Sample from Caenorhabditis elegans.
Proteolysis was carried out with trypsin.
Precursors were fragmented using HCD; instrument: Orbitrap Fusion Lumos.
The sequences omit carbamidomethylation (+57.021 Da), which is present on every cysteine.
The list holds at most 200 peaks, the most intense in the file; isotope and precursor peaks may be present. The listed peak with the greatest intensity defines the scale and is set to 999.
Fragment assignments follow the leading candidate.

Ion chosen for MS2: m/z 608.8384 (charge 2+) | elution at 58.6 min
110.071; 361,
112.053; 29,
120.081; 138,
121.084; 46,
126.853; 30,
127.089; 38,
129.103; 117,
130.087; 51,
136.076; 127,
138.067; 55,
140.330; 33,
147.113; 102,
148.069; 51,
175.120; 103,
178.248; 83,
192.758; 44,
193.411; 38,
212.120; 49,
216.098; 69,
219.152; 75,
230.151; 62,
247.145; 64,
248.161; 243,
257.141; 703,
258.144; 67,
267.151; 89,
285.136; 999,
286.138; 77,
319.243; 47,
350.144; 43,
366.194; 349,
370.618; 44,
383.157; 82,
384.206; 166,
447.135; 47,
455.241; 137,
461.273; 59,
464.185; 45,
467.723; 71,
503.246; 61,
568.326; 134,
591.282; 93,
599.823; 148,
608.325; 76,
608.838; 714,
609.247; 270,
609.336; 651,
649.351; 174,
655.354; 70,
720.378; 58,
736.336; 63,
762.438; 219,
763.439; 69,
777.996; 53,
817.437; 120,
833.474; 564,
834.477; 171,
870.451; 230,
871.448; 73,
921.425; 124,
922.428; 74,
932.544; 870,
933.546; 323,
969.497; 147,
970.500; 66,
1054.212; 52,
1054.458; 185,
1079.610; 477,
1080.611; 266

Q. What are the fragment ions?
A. 110.07 is imm(H), 120.08 is imm(F), 129.10 is y1-H2O, 130.09 is y1-NH3, 147.11 is y1, 216.10 is int. TN, 219.15 is int. FV-CO, 230.15 is y2-H2O, 247.15 is int. FV, 248.16 is y2, 257.14 is a2, 258.14 is a2 isotope, 285.14 is b2, 286.14 is b2 isotope, 366.19 is b3-H2O, 384.21 is b3, 455.24 is b4, 461.27 is y4, 568.33 is b5, 608.84 is p^2+, 609.34 is p^2+ isotope, 649.35 is y6, 655.35 is b6, 762.44 is y7, 763.44 is y7 isotope, 833.47 is y8, 834.48 is y8 isotope, 870.45 is b8, 871.45 is b8 isotope, 932.54 is y9, 933.55 is y9 isotope, 1079.61 is y10, 1080.61 is y10 isotope

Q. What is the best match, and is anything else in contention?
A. HFVALSTNVTK
Confidence: very high
Competing matches: none in contention

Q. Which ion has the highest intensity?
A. The peak at m/z 285.136 is b2: the first 2 residues (HF), charge 1+.

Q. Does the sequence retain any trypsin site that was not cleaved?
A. None.